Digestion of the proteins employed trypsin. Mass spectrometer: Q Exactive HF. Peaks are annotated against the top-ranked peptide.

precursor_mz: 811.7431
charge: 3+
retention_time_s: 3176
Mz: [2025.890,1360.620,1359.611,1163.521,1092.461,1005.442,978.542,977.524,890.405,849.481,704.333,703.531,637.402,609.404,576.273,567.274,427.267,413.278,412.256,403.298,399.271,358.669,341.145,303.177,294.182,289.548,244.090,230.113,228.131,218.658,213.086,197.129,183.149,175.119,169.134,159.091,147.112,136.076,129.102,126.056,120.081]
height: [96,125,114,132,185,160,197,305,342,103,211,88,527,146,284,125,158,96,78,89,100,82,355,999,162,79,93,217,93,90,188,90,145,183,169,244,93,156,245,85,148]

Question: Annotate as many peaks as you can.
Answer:
- y2, 303.18
- b6, 637.40
- int(PDQ), 341.15
- y7, 890.41
- b9, 977.52
- y5, 576.27
- imm. W, 159.09
- y6, 704.33
- int(PD), 213.09
- y9, 1092.46
- y1, 175.12
- int(PV-CO), 169.13
- int(PPV), 294.18
- y8, 1005.44
- b4, 427.27
- a6, 609.40
- y10, 1163.52
- int(PPVASD), 567.27
- y12 13C, 1360.62
- y12, 1359.61
- b8, 849.48
- a4, 399.27
- int(PV), 197.13

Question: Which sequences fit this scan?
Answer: KANLPLPDQPPVASDWQSADQR
Estimated confidence: almost certain

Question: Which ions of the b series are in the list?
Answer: b4, b6, b8 and b9.